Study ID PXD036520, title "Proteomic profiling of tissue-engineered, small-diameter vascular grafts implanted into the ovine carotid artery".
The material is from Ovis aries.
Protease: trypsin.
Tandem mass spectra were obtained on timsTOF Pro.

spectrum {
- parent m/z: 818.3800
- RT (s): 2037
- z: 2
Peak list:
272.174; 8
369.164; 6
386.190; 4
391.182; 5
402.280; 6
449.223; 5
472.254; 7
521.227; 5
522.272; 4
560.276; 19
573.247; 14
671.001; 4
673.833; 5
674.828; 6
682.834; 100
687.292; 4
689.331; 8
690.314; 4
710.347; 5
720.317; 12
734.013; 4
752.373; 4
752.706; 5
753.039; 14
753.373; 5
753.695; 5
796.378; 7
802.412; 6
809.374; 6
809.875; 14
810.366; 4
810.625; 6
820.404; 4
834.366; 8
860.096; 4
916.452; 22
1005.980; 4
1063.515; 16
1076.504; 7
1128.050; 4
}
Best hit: C[Pyro-carbamidomethyl]KPGFFNLESSNPR - likely
Measured neutral mass: 1634.745 Da
Fragment matches: y2 (272.174), b3 (369.164), internal PGFF (449.223), internal FFNL (522.272), y5 (560.276), b5 (573.247), y12-H2O 2+ (673.833), y12 2+ (682.834), y6 (689.331), b6 (720.317), y7 (802.412), precursor-H2O 2+ (809.374), precursor-NH3 2+ (809.875), b7 (834.366), y8 (916.452), y9 (1063.515), b9 (1076.504)